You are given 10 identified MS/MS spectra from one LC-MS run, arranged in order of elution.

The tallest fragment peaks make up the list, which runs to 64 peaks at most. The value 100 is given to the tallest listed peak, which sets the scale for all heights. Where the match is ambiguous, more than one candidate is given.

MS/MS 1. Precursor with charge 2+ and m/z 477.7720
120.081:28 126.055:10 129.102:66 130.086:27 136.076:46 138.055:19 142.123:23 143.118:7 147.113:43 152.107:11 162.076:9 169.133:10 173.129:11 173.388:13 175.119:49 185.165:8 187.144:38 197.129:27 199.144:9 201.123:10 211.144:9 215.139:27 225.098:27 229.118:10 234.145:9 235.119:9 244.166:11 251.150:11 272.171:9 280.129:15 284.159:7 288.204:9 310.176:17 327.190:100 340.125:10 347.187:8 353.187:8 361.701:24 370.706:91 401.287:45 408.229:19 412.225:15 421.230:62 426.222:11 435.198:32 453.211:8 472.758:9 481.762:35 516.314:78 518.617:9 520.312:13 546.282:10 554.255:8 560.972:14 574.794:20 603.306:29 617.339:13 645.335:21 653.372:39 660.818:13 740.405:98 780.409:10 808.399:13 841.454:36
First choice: LTSHDIIR 0.99
Ion assignments: 175.12 [y1]; 187.14 [a2]; 197.13 [b2-H2O]; 201.12 [DI-CO internal]; 215.14 [b2]; 225.10 [SH internal]; 229.12 [DI internal]; 284.16 [b3-H2O]; 288.20 [y2]; 327.19 [y5²⁺]; 340.13 [SHD internal]; 361.70 [y6-H2O²⁺]; 370.71 [y6²⁺]; 401.29 [y3]; 412.23 [y7-H2O²⁺]; 421.23 [y7²⁺]; 453.21 [SHDI internal]; 516.31 [y4]; 554.26 [b5]; 653.37 [y5]; 740.41 [y6]; 841.45 [y7]

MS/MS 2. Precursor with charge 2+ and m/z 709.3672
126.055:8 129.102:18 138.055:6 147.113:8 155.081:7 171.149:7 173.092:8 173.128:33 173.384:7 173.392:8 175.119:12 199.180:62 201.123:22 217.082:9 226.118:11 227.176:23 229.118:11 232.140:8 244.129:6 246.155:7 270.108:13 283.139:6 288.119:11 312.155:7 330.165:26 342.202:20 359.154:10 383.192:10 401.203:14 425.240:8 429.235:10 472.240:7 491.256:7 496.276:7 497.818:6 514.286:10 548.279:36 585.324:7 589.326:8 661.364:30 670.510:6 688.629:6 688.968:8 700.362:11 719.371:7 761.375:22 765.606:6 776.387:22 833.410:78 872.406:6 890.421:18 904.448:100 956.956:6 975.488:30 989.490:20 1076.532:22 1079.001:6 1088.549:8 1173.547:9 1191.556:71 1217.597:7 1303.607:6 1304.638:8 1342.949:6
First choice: IIDTAAGDLGSSAAR 0.99
Ion assignments: 155.08 [TA-H2O internal]; 173.09 [TA internal]; 175.12 [y1]; 199.18 [a2]; 201.12 [ID-CO internal]; 217.08 [DT internal]; 226.12 [TAA-H2O internal]; 227.18 [b2]; 229.12 [ID internal]; 244.13 [TAA internal]; 246.16 [y2]; 270.11 [DTA-H2O internal]; 288.12 [DTA internal]; 312.16 [IDT-H2O internal]; 330.17 [IDT internal]; 342.20 [b3]; 359.15 [DTAA internal]; 401.20 [IDTA internal]; 425.24 [b4-H2O]; 491.26 [y5]; 496.28 [b5-H2O]; 514.29 [b5]; 548.28 [y6]; 585.32 [b6]; 661.36 [y7]; 700.36 [precursor-H2O²⁺]; 776.39 [y8]; 833.41 [y9]; 904.45 [y10]; 975.49 [y11]; 1076.53 [y12]; 1173.55 [y13-H2O]; 1191.56 [y13]; 1304.64 [y14]

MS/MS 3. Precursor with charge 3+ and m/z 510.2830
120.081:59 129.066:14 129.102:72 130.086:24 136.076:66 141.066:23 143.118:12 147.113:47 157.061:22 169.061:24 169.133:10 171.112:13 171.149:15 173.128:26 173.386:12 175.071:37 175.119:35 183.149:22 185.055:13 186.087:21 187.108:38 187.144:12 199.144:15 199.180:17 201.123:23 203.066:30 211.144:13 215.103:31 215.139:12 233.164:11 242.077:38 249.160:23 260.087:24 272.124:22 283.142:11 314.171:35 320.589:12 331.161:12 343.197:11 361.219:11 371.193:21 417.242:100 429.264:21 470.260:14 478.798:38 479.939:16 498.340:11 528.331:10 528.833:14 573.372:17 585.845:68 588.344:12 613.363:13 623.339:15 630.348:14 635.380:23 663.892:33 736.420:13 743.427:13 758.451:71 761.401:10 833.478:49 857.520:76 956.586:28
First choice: DSGVDVVVGLRPTSK 0.99
Ion assignments: 129.10 [y1-H2O]; 130.09 [y1-NH3]; 147.11 [y1]; 175.07 [a2]; 185.06 [b2-H2O]; 203.07 [b2]; 242.08 [b3-H2O]; 260.09 [b3]; 272.12 [GVD internal]; 314.17 [VDV internal]; 371.19 [GVDV internal]; 429.26 [y8²⁺]; 478.80 [y9²⁺]; 528.33 [y10²⁺]; 528.83 [y10²⁺ iso1]; 585.85 [y11²⁺]; 588.34 [y5]; 635.38 [y12²⁺]; 663.89 [y13²⁺]; 758.45 [y7]; 857.52 [y8]; 956.59 [y9]

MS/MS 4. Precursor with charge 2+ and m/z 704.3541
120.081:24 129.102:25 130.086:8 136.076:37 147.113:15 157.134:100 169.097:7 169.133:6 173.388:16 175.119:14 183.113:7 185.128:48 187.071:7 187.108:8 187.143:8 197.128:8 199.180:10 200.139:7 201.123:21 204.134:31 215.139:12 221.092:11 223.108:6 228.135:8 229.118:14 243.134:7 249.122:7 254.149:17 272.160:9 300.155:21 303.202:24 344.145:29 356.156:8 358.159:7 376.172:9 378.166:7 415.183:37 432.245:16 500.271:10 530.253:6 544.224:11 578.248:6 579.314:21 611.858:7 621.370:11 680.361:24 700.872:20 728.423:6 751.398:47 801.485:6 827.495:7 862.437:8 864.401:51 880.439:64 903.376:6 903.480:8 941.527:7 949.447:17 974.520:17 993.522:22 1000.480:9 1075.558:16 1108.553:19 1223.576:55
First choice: ALDDLEATFEVGK 0.99
Ion assignments: 120.08 [imm. F]; 129.10 [y1-H2O]; 130.09 [y1-NH3]; 147.11 [y1]; 157.13 [a2]; 185.13 [b2]; 187.11 [y2-NH3]; 201.12 [LD-CO internal]; 204.13 [y2]; 215.14 [LE-CO internal]; 229.12 [LD internal]; 243.13 [LE internal]; 249.12 [TF internal]; 272.16 [a3]; 300.16 [b3]; 303.20 [y3]; 344.15 [LDD internal]; 358.16 [DLE internal]; 378.17 [TFE internal]; 415.18 [b4]; 432.25 [y4]; 579.31 [y5]; 680.36 [y6]; 751.40 [y7]; 862.44 [y8-H2O]; 880.44 [y8]; 993.52 [y9]; 1108.55 [y10]; 1223.58 [y11]

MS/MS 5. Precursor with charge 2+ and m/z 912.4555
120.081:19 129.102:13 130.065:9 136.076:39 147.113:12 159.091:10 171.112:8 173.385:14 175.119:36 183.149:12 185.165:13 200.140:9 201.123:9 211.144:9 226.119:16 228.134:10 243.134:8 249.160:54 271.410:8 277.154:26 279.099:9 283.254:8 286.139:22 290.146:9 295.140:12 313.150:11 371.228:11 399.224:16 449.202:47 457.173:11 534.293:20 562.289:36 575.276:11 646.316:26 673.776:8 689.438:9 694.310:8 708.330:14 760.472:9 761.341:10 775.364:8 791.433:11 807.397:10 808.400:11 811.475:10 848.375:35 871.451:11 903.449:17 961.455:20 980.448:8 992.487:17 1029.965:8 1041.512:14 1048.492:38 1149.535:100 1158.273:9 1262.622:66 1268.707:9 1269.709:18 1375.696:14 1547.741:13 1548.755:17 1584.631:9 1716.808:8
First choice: YIGDIITSLSDAGEVDR 0.99
Ion assignments: 136.08 [imm. Y]; 171.11 [IG internal]; 175.12 [y1]; 201.12 [SL internal]; 249.16 [a2]; 277.15 [b2]; 286.14 [IGD internal]; 290.15 [y2]; 399.22 [IGDI internal]; 449.20 [b4]; 534.29 [a5]; 562.29 [b5]; 575.28 [y5]; 646.32 [y6]; 761.34 [y7]; 848.38 [y8]; 903.45 [precursor-H2O²⁺]; 961.46 [y9]; 1048.49 [y10]; 1149.54 [y11]; 1262.62 [y12]; 1375.70 [y13]; 1547.74 [y15]; 1548.76 [y15 iso1]

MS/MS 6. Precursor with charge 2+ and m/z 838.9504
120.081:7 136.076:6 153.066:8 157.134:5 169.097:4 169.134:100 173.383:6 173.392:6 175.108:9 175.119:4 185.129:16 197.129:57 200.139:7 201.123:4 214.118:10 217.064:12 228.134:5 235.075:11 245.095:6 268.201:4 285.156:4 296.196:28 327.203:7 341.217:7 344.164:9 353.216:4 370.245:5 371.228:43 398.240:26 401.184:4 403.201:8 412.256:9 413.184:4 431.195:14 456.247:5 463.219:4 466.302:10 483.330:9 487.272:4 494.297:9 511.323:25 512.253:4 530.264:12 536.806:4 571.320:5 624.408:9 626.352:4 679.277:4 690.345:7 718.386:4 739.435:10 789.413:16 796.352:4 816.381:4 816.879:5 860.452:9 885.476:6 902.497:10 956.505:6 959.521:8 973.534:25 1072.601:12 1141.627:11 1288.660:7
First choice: IAVNILDYAVSM(ox)PVVG 0.99
Ion assignments: 136.08 [imm. Y]; 157.13 [a2]; 175.11 [y2]; 185.13 [b2]; 285.16 [AVN internal]; 296.20 [PVV internal]; 327.20 [VNI internal]; 341.22 [NIL internal]; 344.16 [M(ox)PV internal]; 353.22 [y4-H2O]; 370.25 [a4]; 371.23 [y4]; 398.24 [b4]; 431.20 [VSM(ox)P internal]; 456.25 [NILD internal]; 463.22 [LDYA internal]; 483.33 [a5]; 494.30 [b5-NH3]; 511.32 [b5]; 624.41 [b6]; 739.44 [b7]; 885.48 [b8-NH3]; 902.50 [b8]; 956.51 [b9-NH3]; 973.53 [b9]; 1072.60 [b10]; 1141.63 [b11-H2O]; 1288.66 [b12-H2O]

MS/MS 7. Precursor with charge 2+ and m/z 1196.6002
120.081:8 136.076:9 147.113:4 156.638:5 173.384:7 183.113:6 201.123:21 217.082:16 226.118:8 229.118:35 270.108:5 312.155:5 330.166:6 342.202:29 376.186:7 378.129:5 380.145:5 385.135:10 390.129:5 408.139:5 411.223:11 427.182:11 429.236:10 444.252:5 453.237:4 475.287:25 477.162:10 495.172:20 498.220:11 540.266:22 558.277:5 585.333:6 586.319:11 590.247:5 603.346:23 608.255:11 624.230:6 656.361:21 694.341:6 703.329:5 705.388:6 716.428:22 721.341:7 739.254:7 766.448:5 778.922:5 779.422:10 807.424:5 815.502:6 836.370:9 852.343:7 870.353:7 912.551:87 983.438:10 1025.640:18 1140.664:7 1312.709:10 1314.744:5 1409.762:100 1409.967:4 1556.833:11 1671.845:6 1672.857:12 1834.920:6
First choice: DLLSEYDFPGDDIPVIQGSALK 0.99
Ion assignments: 120.08 [imm. F]; 136.08 [imm. Y]; 147.11 [y1]; 201.12 [a2]; 217.08 [SE internal]; 229.12 [b2]; 270.11 [PGD internal]; 312.16 [LSE-H2O internal]; 330.17 [LSE internal]; 342.20 [b3]; 380.15 [SEY internal]; 385.14 [PGDD internal]; 390.13 [EYD-H2O internal]; 408.14 [EYD internal]; 411.22 [b4-H2O]; 429.24 [b4]; 475.29 [y5]; 495.17 [SEYD internal]; 498.22 [PGDDI internal]; 540.27 [b5-H2O]; 558.28 [b5]; 585.33 [y6-H2O]; 586.32 [y6-NH3]; 603.35 [y6]; 703.33 [b6-H2O]; 705.39 [y14²⁺]; 716.43 [y7]; 721.34 [b6]; 778.92 [y15²⁺]; 815.50 [y8]; 836.37 [b7]; 912.55 [y9]; 983.44 [b8]; 1025.64 [y10]; 1140.66 [y11]; 1312.71 [y13]; 1409.76 [y14]; 1556.83 [y15]; 1671.85 [y16]; 1834.92 [y17]

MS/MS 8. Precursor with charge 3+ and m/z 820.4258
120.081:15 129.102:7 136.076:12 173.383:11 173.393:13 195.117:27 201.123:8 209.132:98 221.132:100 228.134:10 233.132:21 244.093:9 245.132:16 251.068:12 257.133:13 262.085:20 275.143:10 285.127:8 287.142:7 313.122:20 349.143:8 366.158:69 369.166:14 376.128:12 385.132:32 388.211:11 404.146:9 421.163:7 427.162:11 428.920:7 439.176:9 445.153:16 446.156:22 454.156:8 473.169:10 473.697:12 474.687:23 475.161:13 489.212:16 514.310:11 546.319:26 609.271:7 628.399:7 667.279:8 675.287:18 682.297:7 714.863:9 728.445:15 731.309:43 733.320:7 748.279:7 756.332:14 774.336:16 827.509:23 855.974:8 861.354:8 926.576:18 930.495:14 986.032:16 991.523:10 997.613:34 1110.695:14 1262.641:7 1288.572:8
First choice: M(ox)NNLLM(ox)EVENEIAVVTINRPK 0.99
Ion assignments: 129.10 [y1-H2O]; 262.09 [b2]; 376.13 [b3]; 489.21 [b4]; 514.31 [y4]; 728.45 [y6]; 827.51 [y7]; 855.97 [y15²⁺]; 861.35 [b7-NH3]; 926.58 [y8]; 986.03 [y17²⁺]; 997.61 [y9]; 1110.70 [y10]

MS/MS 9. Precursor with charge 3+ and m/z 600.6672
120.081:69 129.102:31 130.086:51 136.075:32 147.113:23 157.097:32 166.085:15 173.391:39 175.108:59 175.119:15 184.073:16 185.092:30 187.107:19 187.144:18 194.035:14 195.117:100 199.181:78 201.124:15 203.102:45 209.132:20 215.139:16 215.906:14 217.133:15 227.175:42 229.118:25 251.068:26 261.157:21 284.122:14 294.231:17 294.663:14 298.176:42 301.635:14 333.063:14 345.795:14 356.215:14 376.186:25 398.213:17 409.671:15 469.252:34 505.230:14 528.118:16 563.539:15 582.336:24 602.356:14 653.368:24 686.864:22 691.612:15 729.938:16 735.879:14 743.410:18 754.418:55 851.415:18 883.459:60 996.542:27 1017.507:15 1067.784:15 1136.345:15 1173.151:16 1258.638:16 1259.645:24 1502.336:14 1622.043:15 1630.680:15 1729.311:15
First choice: TTLLIDFIETAIAHNK 0.99
Ion assignments: 120.08 [imm. F]; 129.10 [y1-H2O]; 130.09 [y1-NH3]; 147.11 [y1]; 175.11 [a2]; 185.09 [b2-H2O]; 203.10 [b2]; 261.16 [y2]; 298.18 [b3-H2O]; 376.19 [IDF internal]; 398.21 [y3]; 469.25 [y4]; 505.23 [DFIE internal]; 582.34 [y5]; 653.37 [y6]; 754.42 [y7]; 883.46 [y8]; 996.54 [y9]; 1258.64 [y11]; 1259.65 [y11 iso1]

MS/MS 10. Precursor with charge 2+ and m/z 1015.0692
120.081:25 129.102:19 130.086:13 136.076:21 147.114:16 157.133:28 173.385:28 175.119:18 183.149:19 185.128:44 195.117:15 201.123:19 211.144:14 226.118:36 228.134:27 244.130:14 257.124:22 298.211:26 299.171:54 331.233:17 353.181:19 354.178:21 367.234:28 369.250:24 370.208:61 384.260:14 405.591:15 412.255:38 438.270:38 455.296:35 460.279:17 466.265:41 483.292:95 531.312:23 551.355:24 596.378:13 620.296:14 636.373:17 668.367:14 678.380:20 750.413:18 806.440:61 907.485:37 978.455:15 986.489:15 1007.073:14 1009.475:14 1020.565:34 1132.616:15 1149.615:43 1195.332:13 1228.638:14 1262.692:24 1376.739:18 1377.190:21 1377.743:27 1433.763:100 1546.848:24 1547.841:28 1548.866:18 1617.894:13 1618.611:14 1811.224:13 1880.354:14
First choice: ALLNAIGNLELTGAFAEALK 0.99
Ion assignments: 120.08 [imm. F]; 129.10 [y1-H2O]; 130.09 [y1-NH3]; 147.11 [y1]; 157.13 [a2]; 185.13 [b2]; 228.13 [LN internal]; 298.21 [b3]; 299.17 [LNA internal]; 331.23 [y3]; 384.26 [a4]; 412.26 [b4]; 455.30 [a5]; 460.28 [y4]; 466.27 [b5-NH3]; 483.29 [b5]; 531.31 [y5]; 596.38 [b6]; 636.37 [b7-NH3]; 678.38 [y6]; 750.41 [b8-NH3]; 806.44 [y8]; 907.49 [y9]; 1020.57 [y10]; 1149.62 [y11]; 1262.69 [y12]; 1376.74 [y13]; 1377.74 [y13 iso1]; 1433.76 [y14]; 1546.85 [y15]; 1547.84 [y15 iso1]; 1617.89 [y16]

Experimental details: Fecal microbes isolated by differential centrifugation; triflic acid protein extraction, reduction, alkylation, trypsin digestion (or FP-probe streptavidin enrichment); C18 desalting; 4 h nano C18 gradient; Orbitrap Fusion DDA, MS1 120K, MS2 30K. Proteolysis was carried out with trypsin. Fragmentation: HCD; instrument: Orbitrap Fusion.